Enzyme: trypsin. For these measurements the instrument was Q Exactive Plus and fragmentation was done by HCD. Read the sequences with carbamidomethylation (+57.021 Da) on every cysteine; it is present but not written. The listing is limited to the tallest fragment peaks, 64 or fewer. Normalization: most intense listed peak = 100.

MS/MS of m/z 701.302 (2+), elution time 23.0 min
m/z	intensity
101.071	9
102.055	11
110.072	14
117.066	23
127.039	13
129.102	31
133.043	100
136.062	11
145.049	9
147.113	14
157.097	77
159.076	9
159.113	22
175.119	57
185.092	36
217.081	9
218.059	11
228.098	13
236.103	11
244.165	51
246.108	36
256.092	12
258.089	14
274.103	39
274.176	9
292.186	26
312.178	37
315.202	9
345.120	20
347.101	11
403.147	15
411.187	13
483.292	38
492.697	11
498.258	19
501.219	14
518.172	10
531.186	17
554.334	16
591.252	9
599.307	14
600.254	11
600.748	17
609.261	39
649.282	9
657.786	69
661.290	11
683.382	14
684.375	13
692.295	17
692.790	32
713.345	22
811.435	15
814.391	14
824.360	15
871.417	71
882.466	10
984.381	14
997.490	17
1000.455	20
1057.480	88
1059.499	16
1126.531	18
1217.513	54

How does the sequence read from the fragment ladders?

Charge 2+ and m/z 701.302 put the neutral mass of the precursor at 1400.589 Da.

For the y series, read from the C-terminus and start from water plus a proton (19.018):
y1 175.119: +156.101 = R
y2 312.178: +137.059 = H
y3 498.258: +186.080 = W
y4 599.307: +101.049 = T
y5 713.345: +114.038 = N
y6 814.391: +101.046 = T
y7 871.417: +57.026 = G
y8 1000.455: +129.038 = E
y9 1057.480: +57.025 = G
y10 1217.513: +160.033 = C(+57.02)
Delta mass, final y ion to intact peptide (MH+): 184.08 = tentatively P + S, order unknown

b ions read from the N-terminal end; the starting point is a proton (1.007):
b2 185.092: +184.085 = tentatively P + S, order unknown
b3 345.120: +160.028 = C(+57.02)
b(n) 531.186: +186.066 = tentatively W, or A + D, or E + G, order unknown

Putting the steps together: [184.085]CGEGTNTWHR. This is not a full sequence.

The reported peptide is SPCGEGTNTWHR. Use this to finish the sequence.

184.085: SP, 184.085 by calculation
Calculated mass 1400.589 Da; observed 1400.589 Da.

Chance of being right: 0.99
Peak labels:
102.055	E immonium
110.072	H immonium
133.043	C(cam) immonium
157.097	a2
159.076	internal-GT
175.119	y1
185.092	b2
218.059	internal-CG
258.089	internal-PC
312.178	y2
345.120	b3
347.101	internal-CGE
498.258	y3
531.186	b5
599.307	y4
600.254	y10-18^2+
600.748	y10-17^2+
609.261	y10^2+
657.786	y11^2+
692.295	parent-18^2+
692.790	parent-17^2+
713.345	y5
814.391	y6
871.417	y7
1000.455	y8
1057.480	y9
1217.513	y10